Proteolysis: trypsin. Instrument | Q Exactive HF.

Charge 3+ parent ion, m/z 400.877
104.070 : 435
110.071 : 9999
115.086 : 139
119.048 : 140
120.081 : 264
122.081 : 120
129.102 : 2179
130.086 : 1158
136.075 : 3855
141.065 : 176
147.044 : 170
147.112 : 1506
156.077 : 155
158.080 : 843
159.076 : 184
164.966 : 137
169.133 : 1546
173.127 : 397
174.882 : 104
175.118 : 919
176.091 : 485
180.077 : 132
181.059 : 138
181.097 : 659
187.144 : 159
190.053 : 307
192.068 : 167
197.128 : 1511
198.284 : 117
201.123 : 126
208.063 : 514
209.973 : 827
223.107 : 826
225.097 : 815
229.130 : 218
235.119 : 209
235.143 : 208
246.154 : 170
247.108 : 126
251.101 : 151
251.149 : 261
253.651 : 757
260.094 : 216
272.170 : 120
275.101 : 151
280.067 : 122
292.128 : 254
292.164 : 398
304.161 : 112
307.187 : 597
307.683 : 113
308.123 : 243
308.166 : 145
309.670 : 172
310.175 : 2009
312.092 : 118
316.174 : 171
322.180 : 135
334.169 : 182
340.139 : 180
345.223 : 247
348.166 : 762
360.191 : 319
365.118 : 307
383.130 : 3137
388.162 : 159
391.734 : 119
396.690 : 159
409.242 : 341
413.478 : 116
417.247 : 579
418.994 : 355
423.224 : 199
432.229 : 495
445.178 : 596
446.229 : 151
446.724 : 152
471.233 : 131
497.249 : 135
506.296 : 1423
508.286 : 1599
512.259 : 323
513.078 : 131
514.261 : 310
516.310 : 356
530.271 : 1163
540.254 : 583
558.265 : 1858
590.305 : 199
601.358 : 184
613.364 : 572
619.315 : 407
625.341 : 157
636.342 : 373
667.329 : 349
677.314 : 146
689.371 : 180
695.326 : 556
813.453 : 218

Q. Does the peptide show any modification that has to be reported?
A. The answer is no.

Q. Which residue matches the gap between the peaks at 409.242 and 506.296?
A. For a gap of 97.054, the match is proline (P), with residue mass 97.053.

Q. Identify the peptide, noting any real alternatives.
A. HSYGLHPVYK
Match confidence: confident, 99%

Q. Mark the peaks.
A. H immonium (110.071), y_1-H2O (129.102), y_1-NH3 (130.086), Y immonium (136.075), y_1 (147.112), internal PV-CO (169.133), internal PV (197.128), internal SY-CO (223.107), b_2 (225.097), internal HP (235.119), internal SY (251.101), internal LH (251.149), y_4²⁺ (253.651), y_2-H2O (292.164), internal SYG (308.123), y_2 (310.175), y_5²⁺ (322.180), b_6²⁺ (348.166), internal PVY (360.191), b_3 (388.162), b_7²⁺ (396.690), y_3 (409.242), b_4 (445.178), b_8²⁺ (446.229), internal YGLH (471.233), internal HPVY (497.249), y_4 (506.296), a_5 (530.271), b_5-H2O (540.254), b_5 (558.265), a_6 (667.329), b_6-H2O (677.314), b_6 (695.326), y_7 (813.453)

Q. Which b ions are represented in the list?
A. b2, b3, b4, b5, b6, b7 and b8.